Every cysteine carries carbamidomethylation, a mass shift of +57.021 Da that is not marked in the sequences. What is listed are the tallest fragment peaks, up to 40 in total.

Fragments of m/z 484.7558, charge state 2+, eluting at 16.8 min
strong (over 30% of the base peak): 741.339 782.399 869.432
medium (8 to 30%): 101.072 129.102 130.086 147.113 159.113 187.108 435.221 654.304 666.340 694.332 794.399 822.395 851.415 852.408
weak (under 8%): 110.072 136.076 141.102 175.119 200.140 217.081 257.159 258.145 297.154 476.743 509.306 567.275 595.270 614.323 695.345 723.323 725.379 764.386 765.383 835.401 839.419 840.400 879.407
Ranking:
* VSGSELVQK with a sodium ion in place of a proton (+21.982 Da); the site is not settled	90%
From protein: 26S proteasome regulatory subunit 8 (PSMC5, P62195); Measured neutral mass: 967.497 Da
Identified fragments:
  147.113 y1
  725.379 y6
  782.399 y7
  869.432 y8
  435.221 y8(2+)
  187.108 b2
  595.270 b6
  694.332 b7
  822.395 b8
  129.102 y1-H2O
  130.086 y1-NH3
  257.159 y2-H2O
  258.145 y2-NH3
  764.386 y7-H2O
  765.383 y7-NH3
  851.415 y8-H2O
  852.408 y8-NH3
  159.113 a2
  567.275 a6
  666.340 a7
  794.399 a8
  101.072 Imm-Q

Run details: Sample: Homo sapiens. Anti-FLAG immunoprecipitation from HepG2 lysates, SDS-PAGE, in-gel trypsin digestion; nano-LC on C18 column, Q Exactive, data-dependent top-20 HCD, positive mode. Cleavage enzyme: trypsin. MS instrument: Q Exactive | fragmentation: HCD.